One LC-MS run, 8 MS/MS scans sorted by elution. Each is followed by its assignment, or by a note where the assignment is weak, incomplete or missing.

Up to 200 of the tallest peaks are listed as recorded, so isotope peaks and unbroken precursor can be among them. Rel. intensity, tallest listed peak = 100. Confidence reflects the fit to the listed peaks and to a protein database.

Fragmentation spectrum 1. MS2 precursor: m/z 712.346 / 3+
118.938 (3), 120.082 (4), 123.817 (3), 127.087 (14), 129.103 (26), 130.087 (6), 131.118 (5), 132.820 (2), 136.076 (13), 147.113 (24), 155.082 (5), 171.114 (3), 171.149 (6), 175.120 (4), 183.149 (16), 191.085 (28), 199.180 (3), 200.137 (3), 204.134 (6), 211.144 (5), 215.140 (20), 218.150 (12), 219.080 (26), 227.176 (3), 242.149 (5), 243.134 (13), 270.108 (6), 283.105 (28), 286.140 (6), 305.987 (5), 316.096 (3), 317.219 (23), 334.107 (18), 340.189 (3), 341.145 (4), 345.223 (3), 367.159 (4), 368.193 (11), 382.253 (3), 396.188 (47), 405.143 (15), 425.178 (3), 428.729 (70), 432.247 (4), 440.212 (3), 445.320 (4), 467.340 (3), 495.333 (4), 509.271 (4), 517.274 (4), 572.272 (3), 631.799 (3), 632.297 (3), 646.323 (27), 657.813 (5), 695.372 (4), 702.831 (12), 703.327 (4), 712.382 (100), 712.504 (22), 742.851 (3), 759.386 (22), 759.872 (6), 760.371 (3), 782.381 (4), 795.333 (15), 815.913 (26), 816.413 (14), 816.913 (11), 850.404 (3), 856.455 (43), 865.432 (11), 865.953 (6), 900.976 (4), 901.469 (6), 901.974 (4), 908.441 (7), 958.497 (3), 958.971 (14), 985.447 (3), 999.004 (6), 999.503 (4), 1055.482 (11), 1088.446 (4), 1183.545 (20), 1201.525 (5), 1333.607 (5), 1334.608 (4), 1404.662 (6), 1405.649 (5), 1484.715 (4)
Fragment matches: 147.113 y1 +K, 218.150 y2 +A, 317.219 y3 +V, 432.247 y4 +D, 1333.607 y11, 1404.662 y12 +A, 702.831 y12^2+, 815.913 y14^2+ +II, 900.976 y16^2+ +AV, 219.080 b2 +M[+15.9949]A, 334.107 b3 +D, 405.143 b4 +A, 129.103 y1-H2O, 130.087 y1-NH3, 856.455 y15-H2O^2+, 155.082 b2-CH4SO, 270.108 b3-CH4SO, 316.096 b3-H2O, 341.145 b4-CH4SO, 440.212 b5-CH4SO, 985.447 b18-H2O^2+, 191.085 a2, 286.140 internal-DAV, 136.076 imm Y, 703.327 y12^2+ isotope, 816.413 y14^2+ isotope, 816.913 y14^2+ 2nd isotope, 1334.608 y11 isotope
Peptide candidates: {"M[+15.9949]ADAVIIATNDDRHYDVAK selected as M+1": "99%"}
Elemental formula: C90H144N26O32S
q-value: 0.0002
Organism: Clostridioides difficile
Measured neutral mass: 2134.016 Da (M+1 peak)
Order not shown by the fragments: M1-A2, T9-Y15

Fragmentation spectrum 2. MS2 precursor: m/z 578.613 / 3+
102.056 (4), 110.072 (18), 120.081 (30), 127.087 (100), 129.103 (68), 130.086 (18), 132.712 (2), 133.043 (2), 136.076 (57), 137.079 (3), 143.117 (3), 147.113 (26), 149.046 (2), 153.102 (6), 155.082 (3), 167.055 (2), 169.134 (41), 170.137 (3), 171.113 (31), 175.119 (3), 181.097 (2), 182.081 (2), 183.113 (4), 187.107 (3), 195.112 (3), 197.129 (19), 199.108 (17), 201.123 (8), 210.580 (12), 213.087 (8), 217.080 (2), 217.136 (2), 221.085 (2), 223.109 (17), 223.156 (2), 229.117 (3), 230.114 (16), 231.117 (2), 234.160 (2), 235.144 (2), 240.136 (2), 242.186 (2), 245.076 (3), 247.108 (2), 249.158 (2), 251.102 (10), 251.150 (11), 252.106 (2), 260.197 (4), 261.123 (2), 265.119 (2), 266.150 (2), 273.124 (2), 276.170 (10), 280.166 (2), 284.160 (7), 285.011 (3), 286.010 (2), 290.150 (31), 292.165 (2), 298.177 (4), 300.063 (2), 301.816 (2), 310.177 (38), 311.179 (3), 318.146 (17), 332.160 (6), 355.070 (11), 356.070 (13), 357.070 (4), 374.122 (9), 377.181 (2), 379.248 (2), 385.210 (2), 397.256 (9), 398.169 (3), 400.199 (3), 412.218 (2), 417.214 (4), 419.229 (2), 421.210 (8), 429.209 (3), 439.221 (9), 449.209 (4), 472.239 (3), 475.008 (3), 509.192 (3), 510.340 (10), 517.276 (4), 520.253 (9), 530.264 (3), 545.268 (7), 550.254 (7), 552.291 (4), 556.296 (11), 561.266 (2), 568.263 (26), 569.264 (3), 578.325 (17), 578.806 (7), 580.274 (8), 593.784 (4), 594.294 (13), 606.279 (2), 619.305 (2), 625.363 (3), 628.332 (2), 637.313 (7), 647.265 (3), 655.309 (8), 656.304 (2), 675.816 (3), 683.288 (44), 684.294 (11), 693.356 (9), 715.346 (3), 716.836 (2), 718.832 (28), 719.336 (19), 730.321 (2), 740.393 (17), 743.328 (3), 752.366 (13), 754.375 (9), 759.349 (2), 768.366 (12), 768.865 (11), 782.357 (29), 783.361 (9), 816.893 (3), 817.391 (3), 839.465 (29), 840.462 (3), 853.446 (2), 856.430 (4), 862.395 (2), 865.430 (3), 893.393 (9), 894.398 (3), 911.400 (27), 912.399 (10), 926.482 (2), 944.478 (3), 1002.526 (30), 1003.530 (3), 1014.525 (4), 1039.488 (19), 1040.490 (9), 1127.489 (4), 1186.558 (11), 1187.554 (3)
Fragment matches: 147.113 y1 +K, 310.177 y2 +Y, 439.221 y3 +E, 568.263 y4 +E, 683.288 y5 +N[+0.9840], 782.357 y6 +V, 911.400 y7 +E, 1039.488 y8 +K, 520.253 y8^2+, 1186.558 y9 +F, 593.784 y9^2+, 718.832 y11^2+ +SY, 768.366 y12^2+ +V, 816.893 y13^2+ +P, 199.108 b2 +TP, 298.177 b3 +V, 385.210 b4 +S, 412.218 b7^2+ +YFK, 129.103 y1-H2O, 130.086 y1-NH3, 292.165 y2-H2O, 421.210 y3-H2O, 550.254 y4-H2O, 893.393 y7-H2O, 181.097 b2-H2O, 280.166 b3-H2O, 530.264 b5-H2O, 517.276 b9-H2O^2+, 171.113 a2, 266.150 internal-PVS-H2O, 284.160 internal-PVS, 374.122 internal-N[+0.9840]EE, 398.169 internal-SYF, 472.239 internal-KEVN[+0.9840], 594.294 internal-PVSYF, 102.056 imm E, 120.081 imm F, 136.076 imm Y, 137.079 imm Y isotope, 311.179 y2 isotope, 569.264 y4 isotope, 684.294 y5 isotope, 719.336 y11^2+ isotope, 768.865 y12^2+ isotope, 783.361 y6 isotope, 817.391 y13^2+ isotope, 894.398 y7-H2O isotope, 912.399 y7 isotope, 1040.490 y8 isotope, 1187.554 y9 isotope
Peptide candidates: {"TPVSYFKEVN[+0.9840]EEYK": "99%"}
Elemental formula: C80H116N16O27
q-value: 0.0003
Organism: Clostridioides difficile
Measured neutral mass: 1732.817 Da
Order not shown by the fragments: none

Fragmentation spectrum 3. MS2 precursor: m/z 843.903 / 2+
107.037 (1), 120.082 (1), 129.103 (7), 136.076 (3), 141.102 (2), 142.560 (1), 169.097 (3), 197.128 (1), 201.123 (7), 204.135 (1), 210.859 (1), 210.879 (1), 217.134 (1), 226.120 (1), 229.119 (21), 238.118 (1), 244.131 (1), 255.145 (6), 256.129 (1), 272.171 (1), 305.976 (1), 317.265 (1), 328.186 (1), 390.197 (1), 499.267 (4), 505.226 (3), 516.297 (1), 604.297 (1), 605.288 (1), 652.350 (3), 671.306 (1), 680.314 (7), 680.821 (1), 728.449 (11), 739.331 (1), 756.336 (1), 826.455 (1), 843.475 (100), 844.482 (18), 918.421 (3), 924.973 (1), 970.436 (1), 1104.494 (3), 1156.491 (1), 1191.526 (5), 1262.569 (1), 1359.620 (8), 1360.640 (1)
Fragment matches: 204.135 y1 +K[+57.0215], 390.197 y3 +AD, 505.226 y4 +D, 604.297 y5 +V, 918.421 y8 +ENA, 1104.494 y9 +W, 1191.526 y10 +S, 1262.569 y11 +A, 1359.620 y12 +P, 680.314 y12^2+, 229.119 b2 +VE, 328.186 b3 +V, 671.306 y12-H2O^2+, 201.123 a2, 141.102 internal-PA-CO, 169.097 internal-PA, 197.128 internal-VP, 238.118 internal-PAS-H2O, 256.129 internal-PAS, 680.821 y12^2+ isotope
Peptide candidates: {"VEVPASWENAVDADK[+57.0215]": "55%", "VEVPASWENAVDAD[+57.0215]K": "20%", "something else": "25%"}
Measured neutral mass: 1685.791 Da

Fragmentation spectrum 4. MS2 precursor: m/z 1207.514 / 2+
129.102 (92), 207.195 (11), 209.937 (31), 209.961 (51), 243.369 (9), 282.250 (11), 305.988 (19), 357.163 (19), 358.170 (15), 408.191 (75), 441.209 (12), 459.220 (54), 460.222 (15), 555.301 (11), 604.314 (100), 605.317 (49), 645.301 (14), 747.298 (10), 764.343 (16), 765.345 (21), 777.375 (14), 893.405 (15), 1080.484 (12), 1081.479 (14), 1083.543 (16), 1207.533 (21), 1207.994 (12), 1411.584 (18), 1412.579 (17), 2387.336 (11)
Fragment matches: 408.191 y3 +C[+57.0215]TK, 604.314 y5 +PV, 764.343 y6 +C[+57.0215], 459.220 b4, 645.301 b5 +W, 129.102 y1-H2O, 441.209 b4-H2O, 460.222 b4 isotope, 605.317 y5 isotope, 765.345 y6 isotope
Peptide candidates: {"NDKTWDELSEDWEC[+57.0215]PVC[+57.0215]TK selected as M+2": "90%"}
Elemental formula: C102H150N26O38S2
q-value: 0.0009
Organism: Clostridioides difficile
Measured neutral mass: 2413.013 Da (M+2 peak)
Order not shown by the fragments: N1-T4, D6-E13, P15-V16, C17-K19

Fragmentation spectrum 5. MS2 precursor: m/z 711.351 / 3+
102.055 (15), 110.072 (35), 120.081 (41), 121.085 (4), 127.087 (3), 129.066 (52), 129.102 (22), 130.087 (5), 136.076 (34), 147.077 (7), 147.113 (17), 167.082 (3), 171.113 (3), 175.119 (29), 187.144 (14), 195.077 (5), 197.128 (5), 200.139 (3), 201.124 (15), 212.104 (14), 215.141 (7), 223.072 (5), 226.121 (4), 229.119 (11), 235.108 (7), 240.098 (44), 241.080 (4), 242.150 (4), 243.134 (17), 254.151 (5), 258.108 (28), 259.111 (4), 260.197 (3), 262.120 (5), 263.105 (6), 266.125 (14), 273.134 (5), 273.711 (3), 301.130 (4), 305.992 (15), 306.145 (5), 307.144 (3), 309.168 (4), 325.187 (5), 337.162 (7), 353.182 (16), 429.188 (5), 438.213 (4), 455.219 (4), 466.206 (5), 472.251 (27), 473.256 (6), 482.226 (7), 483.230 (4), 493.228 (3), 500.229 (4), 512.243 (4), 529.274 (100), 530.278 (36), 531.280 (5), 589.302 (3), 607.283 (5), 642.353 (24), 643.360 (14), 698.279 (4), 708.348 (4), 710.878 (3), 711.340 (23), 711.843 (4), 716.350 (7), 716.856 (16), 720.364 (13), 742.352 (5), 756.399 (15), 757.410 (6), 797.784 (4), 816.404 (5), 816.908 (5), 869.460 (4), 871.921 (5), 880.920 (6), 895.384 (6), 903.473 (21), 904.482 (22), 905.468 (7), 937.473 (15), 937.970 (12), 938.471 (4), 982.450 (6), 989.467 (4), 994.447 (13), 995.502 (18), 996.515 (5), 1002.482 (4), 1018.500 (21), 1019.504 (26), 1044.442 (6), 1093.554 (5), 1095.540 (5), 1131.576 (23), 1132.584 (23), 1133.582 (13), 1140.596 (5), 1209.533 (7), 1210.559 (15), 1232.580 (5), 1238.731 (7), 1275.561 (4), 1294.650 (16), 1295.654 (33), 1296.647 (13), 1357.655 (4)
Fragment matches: 175.119 y1 +R, 472.251 y4 +PAE, 529.274 y5 +G, 642.353 y6 +I, 756.399 y7 +N, 903.473 y8 +F, 1018.500 y9 +D, 1131.576 y10 +I, 1294.650 y11 +Y, 716.350 y12^2+ +H, 258.108 b2 +EQ, 500.229 b4 +LE, 455.219 y4-NH3, 512.243 y5-NH3, 871.921 y16-NH3^2+, 240.098 b2-H2O, 241.080 b2-NH3, 353.182 b3-H2O, 482.226 b4-H2O, 1209.533 b11-H2O, 1210.559 b11-NH3, 102.055 a1, 129.066 internal-AG, 171.113 internal-IG, 201.124 internal-ID-CO, 215.141 internal-LE-CO, 229.119 internal-ID, 235.108 internal-DF-CO, 242.150 internal-QL, 243.134 internal-LE, 262.120 internal-FN, 263.105 internal-DF, 266.125 internal-GAH, 273.134 internal-HY-CO, 301.130 internal-HY, 337.162 internal-AGAH, 429.188 internal-GAHY, 110.072 imm H, 120.081 imm F, 136.076 imm Y, 121.085 imm F isotope, 259.111 b2 isotope, 473.256 y4 isotope, 483.230 b4-H2O isotope, 530.278 y5 isotope, 531.280 y5 2nd isotope, 643.360 y6 isotope, 716.856 y12^2+ isotope, 904.482 y8 isotope, 1019.504 y9 isotope, 1132.584 y10 isotope, 1133.582 y10 2nd isotope, 1295.654 y11 isotope, 1296.647 y11 2nd isotope
Peptide candidates: {"EQLEAGAHYIDFNIGPAER selected as M+2": "99%"}
Elemental formula: C94H140N26O31
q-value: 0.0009
Organism: Clostridioides difficile
Measured neutral mass: 2131.031 Da (M+2 peak)
Order not shown by the fragments: E1-Q2, L3-E4, A5-A7, P16-E18

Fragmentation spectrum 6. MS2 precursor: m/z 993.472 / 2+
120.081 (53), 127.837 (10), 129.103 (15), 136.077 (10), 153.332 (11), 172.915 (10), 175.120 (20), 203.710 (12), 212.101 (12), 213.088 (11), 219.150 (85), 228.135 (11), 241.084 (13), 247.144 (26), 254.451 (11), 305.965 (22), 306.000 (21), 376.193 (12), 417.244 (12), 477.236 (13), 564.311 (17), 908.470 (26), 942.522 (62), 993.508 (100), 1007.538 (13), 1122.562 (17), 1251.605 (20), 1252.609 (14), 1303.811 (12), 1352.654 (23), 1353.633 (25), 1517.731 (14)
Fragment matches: 175.120 y1 +R, 417.244 y3 +IE, 564.311 y4 +F, 908.470 y7 +C[+57.0215]LA, 1007.538 y8 +V, 1122.562 y9 +D, 1251.605 y10 +E, 1352.654 y11 +T, 247.144 b2 +FV, 376.193 b3 +E, 219.150 a2, 120.081 imm F, 1252.609 y10 isotope
Peptide candidates: {"FVEEQTEDVC[+57.0215]LAFIER selected as M+1": "99%"}
Elemental formula: C87H133N21O30S
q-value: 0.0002
Organism: Clostridioides difficile
Measured neutral mass: 1984.929 Da (M+1 peak)
Order not shown by the fragments: F1-V2, E4-Q5, C10-A12, I14-E15

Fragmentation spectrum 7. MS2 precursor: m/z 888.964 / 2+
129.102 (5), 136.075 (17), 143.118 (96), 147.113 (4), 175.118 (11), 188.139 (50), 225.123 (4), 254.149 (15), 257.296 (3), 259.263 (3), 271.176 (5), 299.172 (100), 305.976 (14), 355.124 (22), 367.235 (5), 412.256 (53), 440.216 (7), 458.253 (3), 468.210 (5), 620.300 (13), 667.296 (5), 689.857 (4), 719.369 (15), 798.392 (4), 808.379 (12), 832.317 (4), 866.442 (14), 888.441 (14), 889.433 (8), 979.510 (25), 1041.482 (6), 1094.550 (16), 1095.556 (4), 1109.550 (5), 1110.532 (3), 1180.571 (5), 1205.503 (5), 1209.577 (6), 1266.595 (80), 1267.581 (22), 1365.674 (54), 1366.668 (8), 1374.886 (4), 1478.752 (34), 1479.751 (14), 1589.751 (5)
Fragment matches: 175.118 y1 +R, 620.300 y5, 719.369 y6 +V, 866.442 y7 +F, 1094.550 y9 +DL, 1209.577 y10 +D, 1266.595 y11 +G, 1365.674 y12 +V, 1478.752 y13 +L, 299.172 b2 +[+57.0215]-LQ, 412.256 b3 +L, 798.392 b7, 143.118 a1, 271.176 a2, 1095.556 y9 isotope, 1366.668 y12 isotope, 1479.751 y13 isotope
Peptide candidates: {"[+57.0215]-LQLVGDDLFVTNTER": "70%", "something else": "30%"}
Measured neutral mass: 1775.913 Da

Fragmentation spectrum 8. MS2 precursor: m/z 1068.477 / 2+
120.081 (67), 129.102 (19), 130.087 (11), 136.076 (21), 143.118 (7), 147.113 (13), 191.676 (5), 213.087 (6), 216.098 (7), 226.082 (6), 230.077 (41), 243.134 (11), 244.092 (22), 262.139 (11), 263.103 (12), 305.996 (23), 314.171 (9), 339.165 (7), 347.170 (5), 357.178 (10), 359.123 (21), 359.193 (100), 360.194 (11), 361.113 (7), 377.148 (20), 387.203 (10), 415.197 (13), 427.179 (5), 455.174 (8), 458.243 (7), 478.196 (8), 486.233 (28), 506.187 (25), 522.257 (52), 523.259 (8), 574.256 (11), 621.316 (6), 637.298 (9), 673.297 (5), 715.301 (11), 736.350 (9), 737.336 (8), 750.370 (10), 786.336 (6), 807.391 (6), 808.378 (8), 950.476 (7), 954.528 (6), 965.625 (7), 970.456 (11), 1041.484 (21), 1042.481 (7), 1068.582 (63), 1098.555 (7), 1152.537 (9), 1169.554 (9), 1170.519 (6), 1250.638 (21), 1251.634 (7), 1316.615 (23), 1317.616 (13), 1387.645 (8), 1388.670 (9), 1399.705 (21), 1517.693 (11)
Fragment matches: 147.113 y1 +K, 262.139 y2 +D, 359.193 y3 +P, 522.257 y4 +Y, 621.316 y5 +V, 736.350 y6 +D, 807.391 y7 +A, 970.456 y8 +Y, 1041.484 y9 +A, 1169.554 y10 +Q, 1316.615 y11 +F, 1387.645 y12 +A, 263.103 b2 +FD, 377.148 b3 +N, 506.187 b4 +E, 129.102 y1-H2O, 130.087 y1-NH3, 1152.537 y10-NH3, 478.196 a4, 213.087 internal-PD, 216.098 internal-NE-CO, 226.082 internal-NE-H2O, 230.077 internal-DN, 243.134 internal-EL, 244.092 internal-NE, 314.171 internal-LEA, 339.165 internal-NEL-H2O, 347.170 internal-AFQ, 357.178 internal-NEL, 359.123 internal-DNE, 360.194 internal-VYP, 120.081 imm F, 136.076 imm Y, 523.259 y4 isotope, 1042.481 y9 isotope, 1317.616 y11 isotope
Peptide candidates: {"FDNELEAFQAYADVYPDK selected as M+1": "90%"}
Elemental formula: C98H135N21O33
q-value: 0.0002
Organism: Clostridioides difficile
Measured neutral mass: 2134.939 Da (M+1 peak)
Order not shown by the fragments: F1-D2, L5-E6

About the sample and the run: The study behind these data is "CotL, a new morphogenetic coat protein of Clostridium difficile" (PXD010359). The biological material was derived from Clostridioides difficile 630. Experimental condition: strain: 630; material: spores; extract: total spore proteins, urea 8 M. The sample was digested using trypsin. Setup: Q Exactive HF, HCD.